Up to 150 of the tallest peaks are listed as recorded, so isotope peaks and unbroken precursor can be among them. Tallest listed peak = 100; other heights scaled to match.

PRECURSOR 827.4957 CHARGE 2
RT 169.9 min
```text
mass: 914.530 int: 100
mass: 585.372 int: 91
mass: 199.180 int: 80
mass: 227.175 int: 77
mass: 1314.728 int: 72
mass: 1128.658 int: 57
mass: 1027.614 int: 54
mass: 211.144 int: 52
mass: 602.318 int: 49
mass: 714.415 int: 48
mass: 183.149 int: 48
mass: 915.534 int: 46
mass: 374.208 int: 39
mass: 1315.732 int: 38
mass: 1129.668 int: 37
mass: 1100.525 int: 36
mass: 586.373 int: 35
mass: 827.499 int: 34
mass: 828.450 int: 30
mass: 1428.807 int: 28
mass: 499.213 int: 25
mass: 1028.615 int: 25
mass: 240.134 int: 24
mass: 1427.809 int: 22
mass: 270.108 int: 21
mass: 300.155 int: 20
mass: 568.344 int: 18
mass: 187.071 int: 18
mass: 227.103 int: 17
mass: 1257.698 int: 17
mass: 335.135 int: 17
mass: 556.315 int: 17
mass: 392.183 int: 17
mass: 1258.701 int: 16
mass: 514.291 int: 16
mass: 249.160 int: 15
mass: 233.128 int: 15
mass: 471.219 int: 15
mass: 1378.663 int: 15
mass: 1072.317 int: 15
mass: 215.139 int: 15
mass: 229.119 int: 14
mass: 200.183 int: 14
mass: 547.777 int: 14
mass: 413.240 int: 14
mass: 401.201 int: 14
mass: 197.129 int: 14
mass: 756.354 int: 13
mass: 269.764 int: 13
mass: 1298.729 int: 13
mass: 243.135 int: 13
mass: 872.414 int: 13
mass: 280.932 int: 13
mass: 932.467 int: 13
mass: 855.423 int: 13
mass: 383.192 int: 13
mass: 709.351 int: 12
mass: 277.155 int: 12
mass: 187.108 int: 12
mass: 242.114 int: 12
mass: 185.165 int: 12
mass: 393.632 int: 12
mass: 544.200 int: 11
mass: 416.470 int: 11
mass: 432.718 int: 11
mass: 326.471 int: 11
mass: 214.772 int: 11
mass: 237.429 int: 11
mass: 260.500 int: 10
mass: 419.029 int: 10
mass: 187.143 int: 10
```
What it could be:
1) LLLGETLSIEPSLIR (0.99)
Modified residues: none
Calculated monoisotopic mass: 1652.9713 Da
Explained intensity: 56%
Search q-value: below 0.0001
Protein match: EntD/Gsp/HetI/Sfp family protein (CT2196, Q8KAG6)
Taxon: Chlorobaculum tepidum
Observed mass: 1652.977 Da
What each peak is: int(GE) 187.071 | int(TL-CO) 187.143 | int(TL-H2O) 197.129 | a2 199.180 | a2 isotope 200.183 | int(TL) 215.139 | int(EP) 227.103 | b2 227.175 | int(IE) 243.135 | int(LGE) 300.155 | int(LGET) 401.201 | int(LLGE) 413.240 | y5-NH3 568.344 | y5 585.372 | y5 isotope 586.373 | y6 714.415 | y8 914.530 | y8 isotope 915.534 | y9 1027.614 | y9 isotope 1028.615 | y10 1128.658 | y10 isotope 1129.668 | y11 1257.698 | y11 isotope 1258.701 | y12 1314.728 | y12 isotope 1315.732 | y13 1427.809 | y13 isotope 1428.807

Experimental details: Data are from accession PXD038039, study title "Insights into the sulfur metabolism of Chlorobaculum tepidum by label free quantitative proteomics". The sample originates from Chlorobaculum tepidum TLS. Conditions of this sample: material: whole cell lysate; time: 40 hours post incubation. enzyme=trypsin. The experiment used HCD for fragmentation.